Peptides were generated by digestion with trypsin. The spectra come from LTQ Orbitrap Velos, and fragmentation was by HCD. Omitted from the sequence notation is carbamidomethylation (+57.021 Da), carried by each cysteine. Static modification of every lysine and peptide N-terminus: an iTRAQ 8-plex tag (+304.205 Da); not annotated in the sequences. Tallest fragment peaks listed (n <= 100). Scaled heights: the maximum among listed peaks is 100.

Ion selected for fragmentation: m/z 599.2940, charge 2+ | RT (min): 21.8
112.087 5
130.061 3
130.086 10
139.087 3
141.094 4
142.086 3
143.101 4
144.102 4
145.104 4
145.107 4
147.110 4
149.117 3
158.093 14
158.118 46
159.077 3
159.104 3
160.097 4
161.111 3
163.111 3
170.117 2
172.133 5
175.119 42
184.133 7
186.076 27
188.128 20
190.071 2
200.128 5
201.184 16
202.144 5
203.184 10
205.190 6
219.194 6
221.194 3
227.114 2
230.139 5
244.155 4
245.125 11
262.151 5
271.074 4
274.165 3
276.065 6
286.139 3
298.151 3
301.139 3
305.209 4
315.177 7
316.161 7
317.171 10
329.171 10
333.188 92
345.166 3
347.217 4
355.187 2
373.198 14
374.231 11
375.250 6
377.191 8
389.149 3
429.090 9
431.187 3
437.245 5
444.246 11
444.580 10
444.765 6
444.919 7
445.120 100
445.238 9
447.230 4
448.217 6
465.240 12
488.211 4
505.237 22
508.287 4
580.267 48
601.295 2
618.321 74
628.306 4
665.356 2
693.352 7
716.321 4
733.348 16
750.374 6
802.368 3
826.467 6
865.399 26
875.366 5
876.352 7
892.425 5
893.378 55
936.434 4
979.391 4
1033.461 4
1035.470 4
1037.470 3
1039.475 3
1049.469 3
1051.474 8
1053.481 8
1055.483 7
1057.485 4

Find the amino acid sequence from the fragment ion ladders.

The neutral mass is 1196.573 Da for the 2+ precursor at m/z 599.2940.

y series, reading in from the C-terminus, initial value water plus a proton (19.018):
y1 175.119: +156.101 = R
y2 262.151: +87.032 = S
y3 333.188: +71.037 = A
y4 448.217: +115.029 = D
y5 505.237: +57.020 = G
y6 618.321: +113.084 = L/I
y7 733.348: +115.027 = D
The last y ion falls 464.23 short of MH+, which corresponds to C(+57.02) with the terminal +304.21

b fragments, read from the N-terminus, starting with one proton (1.007):
b1 465.240: +464.233 = C(+57.02) with the terminal +304.21
b2 580.267: +115.027 = D
b3 693.352: +113.085 = L/I
b4 750.374: +57.022 = G
b5 865.399: +115.025 = D
b6 936.434: +71.035 = A
From the end of the b ladder to the whole peptide (MH+, less water): 243.14 = a gap that could be R + S

The peptide that matches is CDIGDASR, with a calculated mass of 1196.576 Da. The steps do not tell L from I, so the letters chosen there are not shown by the ladders.

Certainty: confident
Annotated peaks: 175.119 y1, 262.151 y2, 333.188 y3, 448.217 y4, 505.237 y5, 618.321 y6, 733.348 y7, 465.240 b1, 580.267 b2, 693.352 b3, 750.374 b4, 865.399 b5, 936.434 b6, 158.093 y1-NH3, 245.125 y2-NH3, 315.177 y3-H2O, 316.161 y3-NH3, 431.187 y4-NH3, 488.211 y5-NH3, 601.295 y6-NH3, 716.321 y7-NH3, 437.245 a1, 665.356 a3, 159.077 internal-AS, 286.139 internal-DIG, 112.087 imm(R-NH3), 305.209 whole tag